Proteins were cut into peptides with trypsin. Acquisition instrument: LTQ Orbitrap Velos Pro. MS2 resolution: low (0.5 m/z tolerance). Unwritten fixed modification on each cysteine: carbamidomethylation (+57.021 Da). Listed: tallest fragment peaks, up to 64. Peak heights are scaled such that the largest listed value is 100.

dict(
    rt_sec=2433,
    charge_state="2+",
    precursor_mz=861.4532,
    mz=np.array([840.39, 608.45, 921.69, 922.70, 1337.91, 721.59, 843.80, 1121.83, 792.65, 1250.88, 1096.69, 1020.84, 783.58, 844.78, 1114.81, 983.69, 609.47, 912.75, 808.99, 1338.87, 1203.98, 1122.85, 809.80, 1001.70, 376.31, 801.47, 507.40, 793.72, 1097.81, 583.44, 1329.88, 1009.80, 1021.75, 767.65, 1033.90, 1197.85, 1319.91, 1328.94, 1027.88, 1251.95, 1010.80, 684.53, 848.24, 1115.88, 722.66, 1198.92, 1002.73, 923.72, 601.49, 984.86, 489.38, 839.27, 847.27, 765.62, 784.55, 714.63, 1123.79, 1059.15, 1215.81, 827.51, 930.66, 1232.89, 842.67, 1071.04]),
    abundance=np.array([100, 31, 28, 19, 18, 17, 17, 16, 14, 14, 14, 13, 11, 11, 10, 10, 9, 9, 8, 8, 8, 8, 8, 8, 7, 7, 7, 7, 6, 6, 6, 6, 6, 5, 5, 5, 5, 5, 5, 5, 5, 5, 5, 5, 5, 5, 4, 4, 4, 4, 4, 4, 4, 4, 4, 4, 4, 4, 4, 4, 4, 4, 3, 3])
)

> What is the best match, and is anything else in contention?
IGTLSETVEAITMTQK, confident, 99%

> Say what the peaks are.
| m/z | ion |
|---|---|
| 376.31 | y3 |
| 507.40 | y4 |
| 608.45 | y5 |
| 721.59 | y6 |
| 792.65 | y7 |
| 921.69 | y8 |
| 1020.84 | y9 |
| 1121.83 | y10 |
| 1250.88 | y11 |
| 1337.91 | y12 |
| 601.49 | b6 |
| 930.66 | b9 |
| 1001.70 | b10 |
| 1114.81 | b11 |
| 1215.81 | b12 |
| 489.38 | y4-H2O |
| 1232.89 | y11-H2O |
| 1319.91 | y12-H2O |
| 583.44 | b6-H2O |
| 684.53 | b7-H2O |
| 783.58 | b8-H2O |
| 912.75 | b9-H2O |
| 983.69 | b10-H2O |
| 1096.69 | b11-H2O |
| 1197.85 | b12-H2O |
| 1328.94 | b13-H2O |
| 609.47 | y5 isotope |
| 722.66 | y6 isotope |
| 784.55 | b8-H2O isotope |
| 793.72 | y7 isotope |
| 922.70 | y8 isotope |
| 984.86 | b10-H2O isotope |
| 1021.75 | y9 isotope |
| 1097.81 | b11-H2O isotope |
| 1115.88 | b11 isotope |
| 1122.85 | y10 isotope |
| 1198.92 | b12-H2O isotope |
| 1251.95 | y11 isotope |
| 1338.87 | y12 isotope |

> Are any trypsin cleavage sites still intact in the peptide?
No site was missed.

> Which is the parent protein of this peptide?
Enolase (eno, Q6MTZ2, Mycoplasma mycoides), residues 364 to 379.

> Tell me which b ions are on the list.
b6, b9, b10, b11 and b12.

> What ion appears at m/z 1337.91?
m/z 1337.91, ion y12, the last 12 residues (SETVEAITMTQK), charge 1+.